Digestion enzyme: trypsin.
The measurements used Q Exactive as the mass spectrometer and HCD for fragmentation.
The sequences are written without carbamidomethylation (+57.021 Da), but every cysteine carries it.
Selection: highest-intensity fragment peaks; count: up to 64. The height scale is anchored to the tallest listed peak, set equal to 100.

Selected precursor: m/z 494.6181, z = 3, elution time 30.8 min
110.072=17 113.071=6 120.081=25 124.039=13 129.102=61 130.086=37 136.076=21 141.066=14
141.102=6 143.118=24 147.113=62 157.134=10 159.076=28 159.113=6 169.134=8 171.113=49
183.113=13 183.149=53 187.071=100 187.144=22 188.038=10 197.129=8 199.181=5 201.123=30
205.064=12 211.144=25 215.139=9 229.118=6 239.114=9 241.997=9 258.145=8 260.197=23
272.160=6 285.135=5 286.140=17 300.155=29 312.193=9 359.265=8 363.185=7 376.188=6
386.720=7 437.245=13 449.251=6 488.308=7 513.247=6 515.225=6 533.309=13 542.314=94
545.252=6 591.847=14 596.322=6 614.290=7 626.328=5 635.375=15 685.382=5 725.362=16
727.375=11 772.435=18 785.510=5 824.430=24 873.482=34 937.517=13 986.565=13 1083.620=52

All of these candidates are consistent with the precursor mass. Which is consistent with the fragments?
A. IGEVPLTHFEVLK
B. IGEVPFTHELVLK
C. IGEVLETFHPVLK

Answer: A

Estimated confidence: secure
Peak assignments: {"y1": 147.113, "y2": 260.197, "y3": 359.265, "y4": 488.308, "y5": 635.375, "y6": 772.435, "y6++": 386.720, "y7": 873.482, "y7++": 437.245, "y8": 986.565, "y9": 1083.620, "y9++": 542.314, "y10++": 591.847, "b2": 171.113, "b3": 300.155, "y1-H2O": 129.102, "y1-NH3": 130.086, "y9-H2O++": 533.309, "a2": 143.118, "a3": 272.160, "internal-GE-CO": 159.076, "internal-VP-CO": 169.134, "internal-PL-CO": 183.149, "internal-GE": 187.071, "internal-LT-CO": 187.144, "internal-VP": 197.129, "internal-EV-CO": 201.123, "internal-PL": 211.144, "internal-LT": 215.139, "internal-EV": 229.118, "internal-TH": 239.114, "internal-HF": 285.135, "internal-GEV": 286.140, "internal-PLT": 312.193, "internal-FEV": 376.188, "internal-PLTH": 449.251, "internal-HFEV": 513.247, "internal-THFE": 515.225, "internal-PLTHF": 596.322, "internal-PLTHFE": 725.362, "immonium H": 110.072, "immonium F": 120.081}